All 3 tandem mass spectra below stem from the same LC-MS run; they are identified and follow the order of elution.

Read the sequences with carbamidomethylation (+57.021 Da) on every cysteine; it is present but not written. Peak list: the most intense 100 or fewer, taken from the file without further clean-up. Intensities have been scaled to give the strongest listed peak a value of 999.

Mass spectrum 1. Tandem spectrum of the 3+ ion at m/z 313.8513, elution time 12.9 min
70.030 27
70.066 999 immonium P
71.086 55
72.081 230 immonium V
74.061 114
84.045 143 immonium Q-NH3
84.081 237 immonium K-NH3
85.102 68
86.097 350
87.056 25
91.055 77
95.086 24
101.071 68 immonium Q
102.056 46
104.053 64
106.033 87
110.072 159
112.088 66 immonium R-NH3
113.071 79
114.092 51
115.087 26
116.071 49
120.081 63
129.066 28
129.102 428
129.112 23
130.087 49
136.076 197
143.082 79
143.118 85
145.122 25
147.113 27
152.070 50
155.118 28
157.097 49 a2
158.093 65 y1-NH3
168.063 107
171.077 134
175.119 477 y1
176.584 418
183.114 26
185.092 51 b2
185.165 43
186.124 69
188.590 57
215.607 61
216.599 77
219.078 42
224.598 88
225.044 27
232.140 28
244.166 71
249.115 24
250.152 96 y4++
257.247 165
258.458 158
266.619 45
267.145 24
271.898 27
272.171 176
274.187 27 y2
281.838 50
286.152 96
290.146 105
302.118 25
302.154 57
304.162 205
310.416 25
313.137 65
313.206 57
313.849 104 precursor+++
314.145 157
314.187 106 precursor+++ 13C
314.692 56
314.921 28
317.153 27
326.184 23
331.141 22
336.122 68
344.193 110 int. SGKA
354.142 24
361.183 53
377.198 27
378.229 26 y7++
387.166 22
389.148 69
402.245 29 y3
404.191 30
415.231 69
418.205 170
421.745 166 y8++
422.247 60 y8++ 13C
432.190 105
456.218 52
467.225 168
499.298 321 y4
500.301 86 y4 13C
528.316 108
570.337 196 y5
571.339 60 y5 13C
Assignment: PSGKAPQVR
Confidence: 0.99
Alternative assignments: n/a
Mass error: +2.5 ppm
Matched intensity: 38%
Measured neutral mass: 938.532 Da

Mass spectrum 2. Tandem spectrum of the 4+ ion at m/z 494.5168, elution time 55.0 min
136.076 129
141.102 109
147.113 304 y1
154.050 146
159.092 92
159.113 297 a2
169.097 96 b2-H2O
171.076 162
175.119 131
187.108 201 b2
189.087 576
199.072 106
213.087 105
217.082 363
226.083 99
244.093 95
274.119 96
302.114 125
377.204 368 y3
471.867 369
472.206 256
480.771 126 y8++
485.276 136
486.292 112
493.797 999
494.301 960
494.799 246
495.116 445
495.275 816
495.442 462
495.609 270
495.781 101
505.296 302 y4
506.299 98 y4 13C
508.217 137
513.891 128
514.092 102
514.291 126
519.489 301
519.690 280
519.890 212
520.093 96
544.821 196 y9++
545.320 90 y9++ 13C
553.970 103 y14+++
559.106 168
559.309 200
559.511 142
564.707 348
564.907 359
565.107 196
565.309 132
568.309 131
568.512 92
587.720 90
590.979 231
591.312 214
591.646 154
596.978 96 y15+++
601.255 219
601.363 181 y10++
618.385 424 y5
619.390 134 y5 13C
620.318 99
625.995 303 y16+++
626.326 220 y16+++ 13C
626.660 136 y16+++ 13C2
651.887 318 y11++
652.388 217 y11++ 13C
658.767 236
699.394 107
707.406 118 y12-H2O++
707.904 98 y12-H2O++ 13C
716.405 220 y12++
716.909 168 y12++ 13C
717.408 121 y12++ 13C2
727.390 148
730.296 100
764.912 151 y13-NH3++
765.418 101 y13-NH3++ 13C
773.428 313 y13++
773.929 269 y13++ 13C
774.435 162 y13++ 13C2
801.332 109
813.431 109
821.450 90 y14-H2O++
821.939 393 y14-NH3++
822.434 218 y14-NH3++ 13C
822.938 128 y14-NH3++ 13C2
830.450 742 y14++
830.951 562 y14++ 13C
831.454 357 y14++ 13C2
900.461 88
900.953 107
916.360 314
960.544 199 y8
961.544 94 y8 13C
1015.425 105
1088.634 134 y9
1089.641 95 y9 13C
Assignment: VSENNETIKDNILKTEK
Confidence: 0.99
Alternative assignments: n/a
Mass error: +5.6 ppm
Matched intensity: 41%
Measured neutral mass: 1974.038 Da

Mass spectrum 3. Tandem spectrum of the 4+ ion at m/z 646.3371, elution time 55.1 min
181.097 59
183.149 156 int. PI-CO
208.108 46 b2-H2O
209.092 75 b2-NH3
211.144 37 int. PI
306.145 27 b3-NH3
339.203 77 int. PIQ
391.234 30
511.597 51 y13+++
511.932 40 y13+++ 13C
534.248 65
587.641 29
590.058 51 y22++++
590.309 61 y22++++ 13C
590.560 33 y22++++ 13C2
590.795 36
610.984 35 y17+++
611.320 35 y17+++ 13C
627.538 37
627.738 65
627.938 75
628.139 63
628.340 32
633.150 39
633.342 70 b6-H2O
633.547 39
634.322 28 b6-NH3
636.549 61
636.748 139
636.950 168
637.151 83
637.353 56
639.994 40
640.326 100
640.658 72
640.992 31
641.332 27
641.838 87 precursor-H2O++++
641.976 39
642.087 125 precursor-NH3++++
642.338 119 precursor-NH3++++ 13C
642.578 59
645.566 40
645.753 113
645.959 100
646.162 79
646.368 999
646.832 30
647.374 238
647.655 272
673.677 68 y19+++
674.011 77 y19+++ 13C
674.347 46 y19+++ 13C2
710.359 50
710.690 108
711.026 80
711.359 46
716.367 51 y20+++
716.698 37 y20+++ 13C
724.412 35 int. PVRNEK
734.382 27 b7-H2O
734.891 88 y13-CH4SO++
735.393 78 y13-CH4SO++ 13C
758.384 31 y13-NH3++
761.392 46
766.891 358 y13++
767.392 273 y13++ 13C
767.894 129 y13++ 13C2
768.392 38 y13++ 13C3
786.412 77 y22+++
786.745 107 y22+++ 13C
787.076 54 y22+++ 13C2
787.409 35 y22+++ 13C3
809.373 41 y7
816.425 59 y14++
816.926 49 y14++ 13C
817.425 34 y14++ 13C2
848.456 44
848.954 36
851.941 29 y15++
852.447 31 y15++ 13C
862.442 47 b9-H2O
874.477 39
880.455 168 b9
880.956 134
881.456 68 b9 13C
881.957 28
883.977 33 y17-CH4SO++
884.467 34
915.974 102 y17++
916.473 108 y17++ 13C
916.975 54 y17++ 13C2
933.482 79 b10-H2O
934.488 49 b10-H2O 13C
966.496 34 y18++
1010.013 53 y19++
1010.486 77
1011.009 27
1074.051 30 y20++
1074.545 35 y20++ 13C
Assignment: QPPIQSTAGAVPVRNEKGEISM[+15.9949]EK
Confidence: 0.99
Alternative assignments: n/a
Mass error: +0.9 ppm
Matched intensity: 49%
Measured neutral mass: 2581.319 Da

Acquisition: The sample was prepared from Homo sapiens. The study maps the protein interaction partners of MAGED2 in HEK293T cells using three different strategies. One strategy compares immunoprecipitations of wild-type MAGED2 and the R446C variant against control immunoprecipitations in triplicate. Experimental condition: strain: HEK293T; material: cells. Cleaved with trypsin. The technique used to fragment the peptides was HCD.